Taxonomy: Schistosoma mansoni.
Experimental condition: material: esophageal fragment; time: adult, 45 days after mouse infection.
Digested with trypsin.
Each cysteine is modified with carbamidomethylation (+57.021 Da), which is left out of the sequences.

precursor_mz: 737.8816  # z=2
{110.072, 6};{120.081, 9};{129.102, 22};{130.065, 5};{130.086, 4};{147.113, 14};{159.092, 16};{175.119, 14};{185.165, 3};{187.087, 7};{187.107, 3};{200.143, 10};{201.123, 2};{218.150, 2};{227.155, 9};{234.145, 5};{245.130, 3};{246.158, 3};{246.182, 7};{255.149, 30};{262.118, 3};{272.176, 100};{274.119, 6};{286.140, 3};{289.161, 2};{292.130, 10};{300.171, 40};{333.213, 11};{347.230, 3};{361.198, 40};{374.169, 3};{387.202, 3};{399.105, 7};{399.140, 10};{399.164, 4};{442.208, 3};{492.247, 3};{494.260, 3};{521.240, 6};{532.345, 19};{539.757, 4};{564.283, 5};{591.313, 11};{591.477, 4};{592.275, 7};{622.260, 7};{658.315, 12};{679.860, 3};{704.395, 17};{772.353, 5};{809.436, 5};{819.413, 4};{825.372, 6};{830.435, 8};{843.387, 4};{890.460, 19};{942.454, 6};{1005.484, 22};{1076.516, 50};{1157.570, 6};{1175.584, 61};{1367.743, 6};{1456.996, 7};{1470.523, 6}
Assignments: 129.102: y1-H2O, 130.086: y1-NH3, 147.113: y1, 159.092: immonium W, 201.123: internal-LS, 234.145: y2, 272.176: a2, 286.140: internal-VAD, 300.171: b2, 347.230: y3, 532.345: y5, 704.395: y7, 819.413: y8, 890.460: y9, 1005.484: y10, 1076.516: y11, 1157.570: y12-H2O, 1175.584: y12
Sequence: WIVADADGDGKLSK
Confidence: 99%
Modifications: none; Chemical formula: C65H103N17O22; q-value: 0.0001; Species: Schistosoma mansoni; Observed mass: 1473.749 Da; Order taken from the database: W1-I2, G8-D9, G10-K11